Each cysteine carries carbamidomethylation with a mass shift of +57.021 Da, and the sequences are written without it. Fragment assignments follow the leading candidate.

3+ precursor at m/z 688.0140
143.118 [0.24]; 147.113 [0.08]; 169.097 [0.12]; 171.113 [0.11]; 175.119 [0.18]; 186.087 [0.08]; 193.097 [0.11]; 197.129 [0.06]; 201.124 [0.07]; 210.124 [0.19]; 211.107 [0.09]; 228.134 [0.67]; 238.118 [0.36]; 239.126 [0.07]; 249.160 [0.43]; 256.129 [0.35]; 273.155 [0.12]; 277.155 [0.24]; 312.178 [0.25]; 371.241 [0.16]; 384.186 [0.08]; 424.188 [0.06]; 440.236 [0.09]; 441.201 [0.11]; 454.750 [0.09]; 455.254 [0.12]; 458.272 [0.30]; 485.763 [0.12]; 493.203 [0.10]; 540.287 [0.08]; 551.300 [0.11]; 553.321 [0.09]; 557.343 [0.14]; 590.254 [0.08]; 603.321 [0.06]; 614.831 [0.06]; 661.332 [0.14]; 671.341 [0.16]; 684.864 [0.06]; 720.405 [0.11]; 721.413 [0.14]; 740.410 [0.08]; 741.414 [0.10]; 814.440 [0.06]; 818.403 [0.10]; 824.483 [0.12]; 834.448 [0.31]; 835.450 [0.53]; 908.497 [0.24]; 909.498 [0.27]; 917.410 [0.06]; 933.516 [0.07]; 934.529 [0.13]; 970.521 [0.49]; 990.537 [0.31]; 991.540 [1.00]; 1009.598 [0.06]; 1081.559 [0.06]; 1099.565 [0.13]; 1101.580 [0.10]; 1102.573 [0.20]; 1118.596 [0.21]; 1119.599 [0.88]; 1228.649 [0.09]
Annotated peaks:
y1	175.12
y3	371.24
y4	458.27
y5	557.34
y6	720.41
y7	834.45
y8	933.52
y9	990.54
y10	1118.60
Candidates, best first:
- SWDWRNVQGVNYVSPVR: 99%
PTMs: none | Calculated monoisotopic mass: 2061.0181 Da | Error: +1.0 ppm | Matched intensity: 15% | Bond coverage: 9 of 16 | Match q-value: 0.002 | Source protein: Dipeptidyl peptidase 1 (Ctsc, P97821) | Taxon: Mus musculus | Neutral mass: 2061.020 Da | Cleavage: one end was not made by the enzyme | Order not fixed by the main ion series: S1-V7, P15-V16

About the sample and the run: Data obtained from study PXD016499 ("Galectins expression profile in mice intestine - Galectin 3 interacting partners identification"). Organism(s): Mus musculus. The sample: strain: C57BL/6; material: jejunum enterocytes. Proteins were subjected to digestion with trypsin. Fragmentation: HCD.